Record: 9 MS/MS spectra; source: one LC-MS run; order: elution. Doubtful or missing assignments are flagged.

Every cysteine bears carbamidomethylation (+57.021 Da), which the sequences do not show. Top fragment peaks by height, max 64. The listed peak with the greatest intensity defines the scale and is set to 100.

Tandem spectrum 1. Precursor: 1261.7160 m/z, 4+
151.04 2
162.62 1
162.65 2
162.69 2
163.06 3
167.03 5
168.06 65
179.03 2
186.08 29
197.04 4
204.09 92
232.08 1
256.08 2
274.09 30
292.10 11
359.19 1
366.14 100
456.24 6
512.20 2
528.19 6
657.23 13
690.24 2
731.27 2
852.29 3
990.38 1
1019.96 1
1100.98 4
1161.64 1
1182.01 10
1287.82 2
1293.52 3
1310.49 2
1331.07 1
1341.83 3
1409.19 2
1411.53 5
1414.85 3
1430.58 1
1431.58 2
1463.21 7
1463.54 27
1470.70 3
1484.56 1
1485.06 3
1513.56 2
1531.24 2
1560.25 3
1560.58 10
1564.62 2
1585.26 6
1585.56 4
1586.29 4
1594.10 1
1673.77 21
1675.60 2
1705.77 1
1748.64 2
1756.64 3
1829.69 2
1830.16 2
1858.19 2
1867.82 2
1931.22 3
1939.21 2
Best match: not identified
Observed mass: 5042.835 Da

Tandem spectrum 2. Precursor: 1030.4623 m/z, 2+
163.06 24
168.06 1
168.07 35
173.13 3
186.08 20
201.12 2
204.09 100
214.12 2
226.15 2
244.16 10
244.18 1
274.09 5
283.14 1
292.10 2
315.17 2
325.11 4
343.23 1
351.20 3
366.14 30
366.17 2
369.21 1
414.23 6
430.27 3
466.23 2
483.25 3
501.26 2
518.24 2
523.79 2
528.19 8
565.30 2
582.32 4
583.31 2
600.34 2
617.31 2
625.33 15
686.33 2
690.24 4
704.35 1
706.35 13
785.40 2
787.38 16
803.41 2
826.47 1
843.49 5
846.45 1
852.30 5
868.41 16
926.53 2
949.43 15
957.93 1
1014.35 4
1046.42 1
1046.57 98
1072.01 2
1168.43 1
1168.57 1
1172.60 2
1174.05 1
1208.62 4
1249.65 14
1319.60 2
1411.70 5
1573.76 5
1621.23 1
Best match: TVNVSVPK, glycosylated (about 1216 Da of glycan, composition uncertain)
Certainty: very likely
Observed mass: 2058.910 Da
Fragment annotation: 244.16 = y2+; 343.23 = y3+; 430.27 = y4+; 201.12 = b2+; 315.17 = b3+; 414.23 = b4+; 501.26 = b5+; 600.34 = b6+; 226.15 = y2-H2O+; 483.25 = b5-H2O+; 582.32 = b6-H2O+; 173.13 = a2+; 168.07 = ox HexNAc-2H2O; 186.08 = ox HexNAc-H2O; 204.09 = ox HexNAc; 366.14 = ox HexHexNAc; 523.79 = Y1++; 528.19 = ox Hex2HexNAc; 625.33 = Y2++; 706.35 = Y3++; 787.38 = Y4++; 843.49 = Y0+; 868.41 = Y5++; 1046.57 = Y1+; 1249.65 = Y2+; 1411.70 = Y3+; 1573.76 = Y4+; 214.12 = internal VN

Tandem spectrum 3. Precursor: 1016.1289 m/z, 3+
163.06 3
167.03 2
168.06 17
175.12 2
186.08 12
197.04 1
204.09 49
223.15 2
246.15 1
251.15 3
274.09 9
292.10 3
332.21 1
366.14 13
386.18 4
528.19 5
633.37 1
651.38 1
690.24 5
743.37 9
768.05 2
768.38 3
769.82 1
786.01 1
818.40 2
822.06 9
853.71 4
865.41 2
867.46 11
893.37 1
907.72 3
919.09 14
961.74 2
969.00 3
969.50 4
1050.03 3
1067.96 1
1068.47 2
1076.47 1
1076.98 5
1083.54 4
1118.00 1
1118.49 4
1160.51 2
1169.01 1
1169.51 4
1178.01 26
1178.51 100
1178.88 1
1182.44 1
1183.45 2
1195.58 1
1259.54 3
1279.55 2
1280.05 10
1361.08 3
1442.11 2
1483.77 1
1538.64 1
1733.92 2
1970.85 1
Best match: no reliable match
Observed mass: 3045.365 Da

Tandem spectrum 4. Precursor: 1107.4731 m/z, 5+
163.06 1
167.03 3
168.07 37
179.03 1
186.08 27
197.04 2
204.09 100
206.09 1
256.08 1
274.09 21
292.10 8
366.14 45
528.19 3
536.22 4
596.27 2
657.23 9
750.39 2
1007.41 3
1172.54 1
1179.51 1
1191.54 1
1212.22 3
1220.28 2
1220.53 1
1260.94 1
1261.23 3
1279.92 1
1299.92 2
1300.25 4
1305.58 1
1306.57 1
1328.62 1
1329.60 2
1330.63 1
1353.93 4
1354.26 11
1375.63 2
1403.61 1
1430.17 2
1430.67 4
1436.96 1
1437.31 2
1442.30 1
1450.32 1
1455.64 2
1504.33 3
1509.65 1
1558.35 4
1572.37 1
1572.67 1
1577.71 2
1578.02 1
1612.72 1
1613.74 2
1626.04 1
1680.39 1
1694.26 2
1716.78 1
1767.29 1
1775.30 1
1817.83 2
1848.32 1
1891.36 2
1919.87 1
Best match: not identified
Observed mass: 5532.329 Da

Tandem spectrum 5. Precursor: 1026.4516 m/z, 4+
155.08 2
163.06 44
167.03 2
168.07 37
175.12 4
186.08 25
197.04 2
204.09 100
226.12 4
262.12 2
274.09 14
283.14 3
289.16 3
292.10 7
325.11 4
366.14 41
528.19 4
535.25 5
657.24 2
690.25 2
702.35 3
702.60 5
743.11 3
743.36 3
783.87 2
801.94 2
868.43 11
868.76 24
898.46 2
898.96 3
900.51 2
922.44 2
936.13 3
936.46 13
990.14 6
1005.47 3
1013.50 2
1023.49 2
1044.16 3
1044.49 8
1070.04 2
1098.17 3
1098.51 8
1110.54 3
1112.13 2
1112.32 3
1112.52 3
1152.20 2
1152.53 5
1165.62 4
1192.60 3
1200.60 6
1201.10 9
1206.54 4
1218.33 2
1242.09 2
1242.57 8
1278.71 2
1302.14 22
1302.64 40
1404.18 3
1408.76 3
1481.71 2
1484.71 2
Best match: FNLTETSEAEIHQSFQHLLR, glycosylated (about 1703 Da of glycan, composition uncertain)
Certainty: very likely
Observed mass: 4101.777 Da
Fragment annotation: 175.12 = y1+; 900.51 = y7+; 1165.62 = y9+; 1278.71 = y10+; 898.46 = y15++; 1013.50 = y17++; 1070.04 = y18++; 262.12 = b2+; 168.07 = ox HexNAc-2H2O; 186.08 = ox HexNAc-H2O; 204.09 = ox HexNAc; 366.14 = ox HexHexNAc; 528.19 = ox Hex2HexNAc; 702.35 = Y2++++; 868.43 = Y1+++; 936.13 = Y2+++; 990.14 = Y3+++; 1044.16 = Y4+++; 1098.17 = Y5+++; 1200.60 = Y0++; 1302.14 = Y1++; 1484.71 = Y3++; 702.60 = Y2++++ M+1; 868.76 = Y1+++ M+1; 898.96 = y15++ M+1; 1098.51 = Y5+++ M+1; 1201.10 = Y0++ M+1; 1302.64 = Y1++ M+1

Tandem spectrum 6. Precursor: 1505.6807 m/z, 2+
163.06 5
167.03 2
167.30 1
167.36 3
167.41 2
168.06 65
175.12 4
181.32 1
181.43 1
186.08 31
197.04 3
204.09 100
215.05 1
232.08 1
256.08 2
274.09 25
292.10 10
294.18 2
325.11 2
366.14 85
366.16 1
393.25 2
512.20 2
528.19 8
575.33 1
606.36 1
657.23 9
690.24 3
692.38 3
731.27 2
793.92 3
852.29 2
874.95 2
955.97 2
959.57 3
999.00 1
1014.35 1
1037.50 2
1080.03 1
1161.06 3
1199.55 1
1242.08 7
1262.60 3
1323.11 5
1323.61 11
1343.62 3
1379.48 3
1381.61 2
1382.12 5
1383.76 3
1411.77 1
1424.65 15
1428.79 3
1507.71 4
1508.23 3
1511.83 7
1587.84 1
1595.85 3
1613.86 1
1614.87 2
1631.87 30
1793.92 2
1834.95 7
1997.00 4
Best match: no confident match
Observed mass: 3009.347 Da

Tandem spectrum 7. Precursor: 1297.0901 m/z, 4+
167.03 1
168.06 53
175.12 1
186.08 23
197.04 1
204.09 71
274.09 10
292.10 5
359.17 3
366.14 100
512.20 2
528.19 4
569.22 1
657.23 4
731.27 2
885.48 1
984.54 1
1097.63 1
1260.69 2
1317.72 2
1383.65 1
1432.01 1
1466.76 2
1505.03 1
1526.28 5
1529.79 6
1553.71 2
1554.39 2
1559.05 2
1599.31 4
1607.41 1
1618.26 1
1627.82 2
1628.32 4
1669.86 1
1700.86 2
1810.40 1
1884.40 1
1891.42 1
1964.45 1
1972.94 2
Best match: RSDSVILNVLYGPDAPTISPLNTSYR carrying about 2337 Da of N-glycan of unsettled composition
Certainty: very likely
Observed mass: 5184.331 Da
Fragment annotation: 175.12 = y1+; 359.17 = b3+; 885.48 = b8+; 984.54 = b9+; 1097.63 = b10+; 1260.69 = b11+; 1317.72 = b12+; 1529.79 = b14+; 168.06 = ox HexNAc-2H2O; 186.08 = ox HexNAc-H2O; 204.09 = ox HexNAc; 366.14 = ox HexHexNAc; 512.20 = ox HexHexNAcFuc; 528.19 = ox Hex2HexNAc; 1526.28 = Y1++; 1599.31 = Y1+Fuc++; 1627.82 = Y2++; 1700.86 = Y2+Fuc++; 1628.32 = Y2++ M+1

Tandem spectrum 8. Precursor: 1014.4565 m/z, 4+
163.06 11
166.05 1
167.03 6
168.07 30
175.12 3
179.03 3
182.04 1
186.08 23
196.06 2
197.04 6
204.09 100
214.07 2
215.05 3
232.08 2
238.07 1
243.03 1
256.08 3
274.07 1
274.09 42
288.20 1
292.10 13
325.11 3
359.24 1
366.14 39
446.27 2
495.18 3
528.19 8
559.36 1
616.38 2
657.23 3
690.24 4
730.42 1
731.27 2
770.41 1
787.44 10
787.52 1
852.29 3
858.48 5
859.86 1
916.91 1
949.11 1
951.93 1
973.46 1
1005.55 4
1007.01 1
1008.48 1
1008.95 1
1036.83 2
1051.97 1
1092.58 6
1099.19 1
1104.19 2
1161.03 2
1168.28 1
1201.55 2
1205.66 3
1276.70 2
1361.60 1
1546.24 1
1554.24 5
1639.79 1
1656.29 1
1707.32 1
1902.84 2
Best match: ADEATTQKQSGEDNQDLAISFAGNGLSALR plus O-linked sugar of composition HexNAc1Hex1NeuAc2 (+947.323 Da), site not determined
Certainty: very likely
Observed mass: 4053.797 Da
Fragment annotation: 175.12 = y1+; 288.20 = y2+; 359.24 = y3+; 446.27 = y4+; 559.36 = y5+; 616.38 = y6+; 730.42 = y7+; 787.44 = y8+; 858.48 = y9+; 1005.55 = y10+; 1092.58 = y11+; 1205.66 = y12+; 1276.70 = y13+; 973.46 = b9+; 859.86 = b16++; 1902.84 = b18+; 951.93 = b18++; 1051.97 = b20++; 1161.03 = b22++; 770.41 = y8-NH3+; 168.07 = ox HexNAc-2H2O; 186.08 = ox HexNAc-H2O; 204.09 = ox HexNAc; 274.09 = ox NeuAc-H2O; 292.10 = ox NeuAc; 366.14 = ox HexHexNAc; 657.23 = ox HexHexNAcNeuAc; 1104.19 = Y1+++; 1554.24 = Y0++

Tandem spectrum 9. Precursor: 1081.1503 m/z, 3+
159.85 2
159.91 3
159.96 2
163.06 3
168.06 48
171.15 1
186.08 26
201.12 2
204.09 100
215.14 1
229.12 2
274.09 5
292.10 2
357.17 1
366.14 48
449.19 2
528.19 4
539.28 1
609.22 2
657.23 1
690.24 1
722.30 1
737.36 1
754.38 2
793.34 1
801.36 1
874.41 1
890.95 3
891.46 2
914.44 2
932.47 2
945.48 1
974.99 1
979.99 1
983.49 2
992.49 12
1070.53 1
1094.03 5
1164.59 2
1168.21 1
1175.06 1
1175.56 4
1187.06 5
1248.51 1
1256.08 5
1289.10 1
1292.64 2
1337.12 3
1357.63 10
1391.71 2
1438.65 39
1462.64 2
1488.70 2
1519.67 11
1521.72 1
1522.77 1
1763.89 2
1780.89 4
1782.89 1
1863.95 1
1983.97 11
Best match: DLQSLEDILHQVENK, glycosylated (about 1461 Da of glycan, composition uncertain)
Certainty: very likely
Observed mass: 3240.429 Da
Fragment annotation: 754.38 = y6+; 229.12 = b2+; 357.17 = b3+; 801.36 = b7+; 914.44 = b8+; 1164.59 = b10+; 1292.64 = b11+; 1391.71 = b12+; 737.36 = y6-NH3+; 539.28 = b5-H2O+; 201.12 = a2+; 168.06 = ox HexNAc-2H2O; 186.08 = ox HexNAc-H2O; 204.09 = ox HexNAc; 366.14 = ox HexHexNAc; 528.19 = ox Hex2HexNAc; 890.95 = Y0++; 992.49 = Y1++; 1094.03 = Y2++; 1175.06 = Y3++; 1256.08 = Y4++; 1337.12 = Y5++; 1780.89 = Y0+; 1983.97 = Y1+

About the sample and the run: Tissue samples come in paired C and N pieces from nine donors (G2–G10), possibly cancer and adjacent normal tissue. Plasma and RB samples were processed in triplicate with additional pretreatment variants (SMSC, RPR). The proteins were cleaved with trypsin. Spectra were acquired by HCD fragmentation.